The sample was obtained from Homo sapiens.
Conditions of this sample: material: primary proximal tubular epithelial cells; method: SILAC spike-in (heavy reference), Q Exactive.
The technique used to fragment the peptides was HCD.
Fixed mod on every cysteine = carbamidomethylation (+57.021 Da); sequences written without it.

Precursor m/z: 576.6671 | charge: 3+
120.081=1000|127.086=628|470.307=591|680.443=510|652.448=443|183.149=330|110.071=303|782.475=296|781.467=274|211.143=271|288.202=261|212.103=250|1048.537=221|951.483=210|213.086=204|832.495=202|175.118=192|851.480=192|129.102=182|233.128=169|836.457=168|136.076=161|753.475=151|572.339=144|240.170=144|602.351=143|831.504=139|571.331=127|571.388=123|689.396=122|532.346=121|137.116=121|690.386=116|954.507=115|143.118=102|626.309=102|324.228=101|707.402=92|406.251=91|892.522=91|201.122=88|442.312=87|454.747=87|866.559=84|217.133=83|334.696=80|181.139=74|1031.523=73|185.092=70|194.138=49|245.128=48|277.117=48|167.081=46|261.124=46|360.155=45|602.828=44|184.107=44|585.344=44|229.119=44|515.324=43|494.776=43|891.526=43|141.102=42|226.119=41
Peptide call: RISLPLPN[Deamidated]FSSLNLR
Confidence: confident
Alternatives: nothing close
Chemical formula: C78H130N22O22 | Calculated monoisotopic mass: 1726.9730 Da | Mass error: +3.7 ppm | Cleavages seen: 8 of 14 | Protein match: Vimentin (VIM, P08670) | Species: Homo sapiens | Precursor neutral mass: 1726.979 Da
Fragment annotation:
mz,ion
175.118,y1
288.202,y2
515.324,y4
689.396,y6
836.457,y7
951.483,y8
1048.537,y9
470.307,b4
680.443,b6
892.522,b8
1031.523,y9-NH3
127.086,b2-NH3++
442.312,a4
652.448,a6
183.149,int LP-CO
185.092,int PN[Deamidated]-CO
201.122,int IS
211.143,int LP
213.086,int PN[Deamidated]
324.228,int LPL
360.155,int PN[Deamidated]F
120.081,imm F